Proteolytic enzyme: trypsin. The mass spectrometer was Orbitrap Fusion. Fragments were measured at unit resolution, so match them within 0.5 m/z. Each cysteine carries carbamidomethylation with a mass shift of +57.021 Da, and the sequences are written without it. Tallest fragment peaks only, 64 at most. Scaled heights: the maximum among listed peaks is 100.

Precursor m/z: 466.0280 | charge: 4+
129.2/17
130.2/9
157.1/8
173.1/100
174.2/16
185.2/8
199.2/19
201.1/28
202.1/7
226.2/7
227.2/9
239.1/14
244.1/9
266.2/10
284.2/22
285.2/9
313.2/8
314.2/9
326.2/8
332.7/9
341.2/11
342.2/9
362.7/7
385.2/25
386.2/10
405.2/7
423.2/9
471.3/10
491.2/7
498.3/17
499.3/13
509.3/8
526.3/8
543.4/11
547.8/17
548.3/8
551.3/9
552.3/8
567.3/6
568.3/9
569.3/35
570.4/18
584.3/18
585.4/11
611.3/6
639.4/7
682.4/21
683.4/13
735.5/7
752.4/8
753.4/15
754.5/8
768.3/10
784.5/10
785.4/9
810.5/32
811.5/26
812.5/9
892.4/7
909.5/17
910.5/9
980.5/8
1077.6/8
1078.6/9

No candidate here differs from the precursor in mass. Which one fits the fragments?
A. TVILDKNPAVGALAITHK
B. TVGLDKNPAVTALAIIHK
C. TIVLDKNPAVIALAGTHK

TVILDKNPAVGALAITHK, choice A. Per candidate, the matched b and y ions number 18 for A, 6 for B and 11 for C.

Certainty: 99%
Fragment assignments: 284.2 y2 | 385.2 y3 | 498.3 y4 | 569.3 y5 | 682.4 y6 | 753.4 y7 | 810.5 y8 | 909.5 y9 | 980.5 y10 | 1077.6 y11 | 201.1 b2 | 314.2 b3 | 784.5 b7 | 526.3 b10²⁺ | 266.2 y2-H2O | 551.3 y5-H2O | 735.5 y7-H2O | 892.4 y9-NH3 | 173.1 a2 | 570.4 y5 iso1 | 754.5 y7 iso1 | 910.5 y9 iso1